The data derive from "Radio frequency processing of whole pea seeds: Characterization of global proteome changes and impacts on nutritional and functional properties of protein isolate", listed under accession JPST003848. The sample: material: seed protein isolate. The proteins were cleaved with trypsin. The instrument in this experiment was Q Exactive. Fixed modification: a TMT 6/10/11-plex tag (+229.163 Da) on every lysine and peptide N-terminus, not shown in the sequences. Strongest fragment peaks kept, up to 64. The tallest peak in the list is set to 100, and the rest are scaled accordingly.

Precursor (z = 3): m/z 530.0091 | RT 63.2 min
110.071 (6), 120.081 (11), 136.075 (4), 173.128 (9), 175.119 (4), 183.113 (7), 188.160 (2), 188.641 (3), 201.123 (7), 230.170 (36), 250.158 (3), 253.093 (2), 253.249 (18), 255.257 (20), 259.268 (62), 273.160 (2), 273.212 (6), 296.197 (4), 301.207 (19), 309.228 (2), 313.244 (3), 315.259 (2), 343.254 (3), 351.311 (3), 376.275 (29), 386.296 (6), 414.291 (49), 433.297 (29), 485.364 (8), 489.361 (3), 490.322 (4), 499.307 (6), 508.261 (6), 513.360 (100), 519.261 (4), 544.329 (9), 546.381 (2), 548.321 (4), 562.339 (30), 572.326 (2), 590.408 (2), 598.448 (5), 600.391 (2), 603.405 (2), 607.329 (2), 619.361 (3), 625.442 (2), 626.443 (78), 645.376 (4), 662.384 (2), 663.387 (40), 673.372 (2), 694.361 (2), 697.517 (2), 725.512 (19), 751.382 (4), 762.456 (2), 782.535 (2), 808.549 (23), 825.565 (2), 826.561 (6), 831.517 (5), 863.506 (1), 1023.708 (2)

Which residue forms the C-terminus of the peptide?
Lysine (K)

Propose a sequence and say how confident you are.
AIVIVTVTEGK, confident

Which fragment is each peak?
173.128 internal VT-CO
183.113 internal VT-H2O
188.641 y1++
201.123 internal VT
230.170 cleaved tag
273.160 y3-NH3++
273.212 a1
301.207 b1
376.275 y1
386.296 a2
414.291 b2
433.297 y2
485.364 a3
513.360 b3
544.329 y3-H2O
562.339 y3
598.448 a4
626.443 b4
645.376 y4-H2O
663.387 y4
697.517 a5
725.512 b5
762.456 y5
808.549 b6-H2O
826.561 b6
863.506 y6
Probably co-isolated: YDVSGFPTLK [z=3] - y2 489.361, b2 508.261, y3 590.408, b3 607.329, b4 694.361, b5 751.382